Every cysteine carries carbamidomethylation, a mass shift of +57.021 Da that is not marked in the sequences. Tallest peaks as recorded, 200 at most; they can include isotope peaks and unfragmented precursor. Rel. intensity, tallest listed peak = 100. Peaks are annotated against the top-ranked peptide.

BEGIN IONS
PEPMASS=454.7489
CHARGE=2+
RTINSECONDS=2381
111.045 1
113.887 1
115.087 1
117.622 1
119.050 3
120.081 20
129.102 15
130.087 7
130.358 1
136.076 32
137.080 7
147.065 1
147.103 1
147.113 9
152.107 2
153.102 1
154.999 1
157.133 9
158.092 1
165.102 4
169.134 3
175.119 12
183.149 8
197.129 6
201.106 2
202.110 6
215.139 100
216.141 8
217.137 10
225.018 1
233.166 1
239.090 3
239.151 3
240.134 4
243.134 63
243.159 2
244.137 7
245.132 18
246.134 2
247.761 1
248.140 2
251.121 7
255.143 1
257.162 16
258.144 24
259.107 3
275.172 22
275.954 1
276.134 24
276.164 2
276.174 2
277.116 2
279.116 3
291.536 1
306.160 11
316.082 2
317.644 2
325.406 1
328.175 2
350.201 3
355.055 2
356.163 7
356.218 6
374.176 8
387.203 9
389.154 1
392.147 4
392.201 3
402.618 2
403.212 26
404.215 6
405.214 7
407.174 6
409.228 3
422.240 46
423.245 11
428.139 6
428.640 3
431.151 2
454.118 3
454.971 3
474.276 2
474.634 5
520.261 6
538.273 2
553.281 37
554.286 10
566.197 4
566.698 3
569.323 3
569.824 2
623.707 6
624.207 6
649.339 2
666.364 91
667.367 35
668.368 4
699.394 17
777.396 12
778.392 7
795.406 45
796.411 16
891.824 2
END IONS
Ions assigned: y1 +K 147.113, y2 +Q 275.172, y3 +F 422.240, y4 +M 553.281, y5 +L 666.364, y6 +E 795.406, b2 +LE 243.134, b3 +L 356.218, y1-H2O 129.102, y1-NH3 130.087, y2-H2O 257.162, y2-NH3 258.144, y3-NH3 405.214, y5-NH3 649.339, y6-H2O 777.396, a2 215.139, internal-LM-CO 217.137, internal-LM 245.132, internal-FQ-CO 248.140, internal-MF-CO 251.121, internal-FQ 276.134, internal-MF 279.116, internal-ELM-H2O 356.163, internal-ELM 374.176, internal-LMF 392.201, internal-MFQ 407.174, internal-LMFQ 520.261, imm(F) 120.081, a2 isotope 216.141, b2 isotope 244.137, internal-LM isotope 246.134, y3 isotope 423.245, y4 isotope 554.286, y5 isotope 667.367, y5 2nd isotope 668.368, y6 isotope 796.411
Best match: LELMFQK
Assignment confidence: 99%
Modified residues: none; Molecular formula: C42H69N9O11S; Mass error: -0.5 ppm; Explained intensity: 72%; Protein match: Spindle and kinetochore-associated protein 2 (SKA2, Q8WVK7); Organism: Homo sapiens; Precursor neutral mass: 907.483 Da; Stretches of unproven order: none

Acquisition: The material is from Homo sapiens. The sample was digested using trypsin. The peptide ions were fragmented by HCD.